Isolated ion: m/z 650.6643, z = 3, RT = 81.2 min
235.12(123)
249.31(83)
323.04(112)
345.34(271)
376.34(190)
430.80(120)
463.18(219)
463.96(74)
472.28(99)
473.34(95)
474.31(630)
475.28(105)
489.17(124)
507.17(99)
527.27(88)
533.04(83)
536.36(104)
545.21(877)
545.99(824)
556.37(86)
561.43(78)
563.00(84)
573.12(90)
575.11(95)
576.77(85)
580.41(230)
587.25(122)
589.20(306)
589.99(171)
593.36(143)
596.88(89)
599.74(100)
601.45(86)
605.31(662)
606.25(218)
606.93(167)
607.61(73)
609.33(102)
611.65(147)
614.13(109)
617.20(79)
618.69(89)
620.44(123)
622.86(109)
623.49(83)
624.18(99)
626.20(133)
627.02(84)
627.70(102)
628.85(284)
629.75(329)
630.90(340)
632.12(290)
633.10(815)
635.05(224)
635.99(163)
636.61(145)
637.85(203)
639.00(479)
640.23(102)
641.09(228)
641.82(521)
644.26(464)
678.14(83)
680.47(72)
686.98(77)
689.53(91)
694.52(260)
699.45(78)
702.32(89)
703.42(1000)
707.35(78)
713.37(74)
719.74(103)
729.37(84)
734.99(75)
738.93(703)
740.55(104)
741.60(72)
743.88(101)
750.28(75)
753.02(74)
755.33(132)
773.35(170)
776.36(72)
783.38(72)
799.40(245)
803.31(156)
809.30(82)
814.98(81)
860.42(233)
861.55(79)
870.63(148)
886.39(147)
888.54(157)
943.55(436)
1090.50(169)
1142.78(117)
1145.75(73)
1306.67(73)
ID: [TMT6plex]-TTGFYSGFSEVAEK[Acetyl]R, probability 0.99
Mass error: -1.2 ppm | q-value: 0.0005 | Protein: AT-rich interactive domain-containing protein 4B (ARID4B, Q4LE39) | Order not shown by the fragments: T1-T2, F4-Y5
Ions assigned:
m/z 345.34: y2+
m/z 430.80: y7++
m/z 472.28: b7++
m/z 474.31: y3+
m/z 475.28: y3+ isotope
m/z 489.17: b3+
m/z 507.17: y13+++
m/z 527.27: y4-H2O+
m/z 533.04: y9++
m/z 545.21: y4+
m/z 589.20: b9++
m/z 644.26: y5+
m/z 694.52: b11-H2O++
m/z 703.42: b11++
m/z 738.93: b12++
m/z 773.35: y6+
m/z 799.40: b5+
m/z 803.31: b13++
m/z 860.42: y7+
m/z 861.55: y7+ isotope
m/z 886.39: b6+
m/z 888.54: b14++
m/z 943.55: b7+
m/z 1090.50: b8+
m/z 1306.67: b10+

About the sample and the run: The analysed material came from Homo sapiens. Recorded for this sample: material: cells; health: high grade serous ovarian cancer; extract: acetyl-lysine peptide enrichment (acetylome); multiplexed conditions: cell line pairs (platinum-sensitive and resistant), carboplatin 8 h, 24 h or vehicle, plus bridge channel. The proteins underwent trypsin digestion. Instrument: Orbitrap Fusion (fragmentation by CID). The fragment scans are low resolution (about ±0.5 m/z).